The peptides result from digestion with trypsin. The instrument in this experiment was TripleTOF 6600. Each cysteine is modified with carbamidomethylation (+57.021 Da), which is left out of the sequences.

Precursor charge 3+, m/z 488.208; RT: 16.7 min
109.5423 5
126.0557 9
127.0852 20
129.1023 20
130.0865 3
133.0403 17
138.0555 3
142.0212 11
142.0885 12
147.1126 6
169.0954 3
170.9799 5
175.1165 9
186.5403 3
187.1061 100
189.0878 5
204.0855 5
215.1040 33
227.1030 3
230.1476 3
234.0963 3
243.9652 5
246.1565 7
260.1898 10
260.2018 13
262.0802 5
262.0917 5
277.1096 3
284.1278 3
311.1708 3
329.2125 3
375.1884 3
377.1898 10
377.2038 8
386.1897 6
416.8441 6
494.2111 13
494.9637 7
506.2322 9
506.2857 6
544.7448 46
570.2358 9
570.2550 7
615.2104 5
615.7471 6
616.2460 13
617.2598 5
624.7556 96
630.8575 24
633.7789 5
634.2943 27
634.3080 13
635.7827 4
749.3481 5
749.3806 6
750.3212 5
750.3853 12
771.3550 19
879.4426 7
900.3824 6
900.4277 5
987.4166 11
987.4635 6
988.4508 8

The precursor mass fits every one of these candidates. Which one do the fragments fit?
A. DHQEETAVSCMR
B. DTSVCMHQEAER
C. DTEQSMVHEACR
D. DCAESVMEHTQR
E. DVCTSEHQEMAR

Candidate E, DVCTSEHQEMAR. Matched b and y fragment ions: 2 for A, 3 for B, 3 for C, 3 for D and 13 for E.

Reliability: 99%
Peak labels: a2 (187.11), y10++ (624.76), y9++ (544.74), b2 (215.10), y5 (634.29), y6 (771.36), imm. C(cam) (133.04), y10-NH3++ (616.25), y8++ (494.21), y8 (987.42), y3 (377.19), y1 (175.12), y4 (506.23), y2 (246.16), y6++ (386.19), y10+++ (416.84), y10-H2O++ (615.75), y7 (900.38), internal-TS (189.09), internal-CT (262.08), y5-NH3 (617.26)